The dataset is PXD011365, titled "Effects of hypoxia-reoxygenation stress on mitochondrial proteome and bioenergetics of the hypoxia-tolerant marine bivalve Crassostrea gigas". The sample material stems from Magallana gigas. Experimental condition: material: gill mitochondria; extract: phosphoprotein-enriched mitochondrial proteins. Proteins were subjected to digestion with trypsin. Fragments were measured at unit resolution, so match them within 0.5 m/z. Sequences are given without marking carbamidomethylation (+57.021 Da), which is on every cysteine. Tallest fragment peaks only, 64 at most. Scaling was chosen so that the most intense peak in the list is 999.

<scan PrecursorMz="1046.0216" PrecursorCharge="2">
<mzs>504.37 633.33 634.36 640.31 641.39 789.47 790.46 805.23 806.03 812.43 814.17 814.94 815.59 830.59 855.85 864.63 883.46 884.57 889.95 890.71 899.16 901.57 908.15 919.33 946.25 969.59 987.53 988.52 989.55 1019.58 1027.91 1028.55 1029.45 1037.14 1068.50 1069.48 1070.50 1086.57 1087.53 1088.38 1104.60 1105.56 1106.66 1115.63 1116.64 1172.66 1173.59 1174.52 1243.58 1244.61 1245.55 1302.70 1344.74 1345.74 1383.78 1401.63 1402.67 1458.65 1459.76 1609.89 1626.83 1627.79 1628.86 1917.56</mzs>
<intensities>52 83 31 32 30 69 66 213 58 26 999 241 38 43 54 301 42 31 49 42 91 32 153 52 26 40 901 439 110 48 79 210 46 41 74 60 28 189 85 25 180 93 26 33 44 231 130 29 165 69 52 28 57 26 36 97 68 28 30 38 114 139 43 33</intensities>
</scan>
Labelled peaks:
mz,ion
504.37,y4
633.33,y5
789.47,y7
987.53,y9
1115.63,y10
1172.66,y11
1243.58,y12
1344.74,y13
1401.63,y14
1626.83,y16
814.17,y16 2+
864.63,y17 2+
908.15,y18 2+
919.33,b9
1104.60,b11
1302.70,b13
1458.65,b15
969.59,y9-H2O
1383.78,y14-H2O
1609.89,y16-NH3
899.16,y18-H2O 2+
901.57,b9-H2O
1086.57,b11-H2O
1037.14,precursor-H2O 2+
634.36,y5 iso1
988.52,y9 iso1
1105.56,b11 iso1
1173.59,y11 iso1
1244.61,y12 iso1
1345.74,y13 iso1
1402.67,y14 iso1
1459.76,b15 iso1
1627.79,y16 iso1
Suggested sequence: YLSTPQGTAGQPTGVETVER [very high, 99%]
Mods: none | Molecular formula: C89H143N25O33 | Bonds covered: 12 of 19 | Measured neutral mass: 2090.029 Da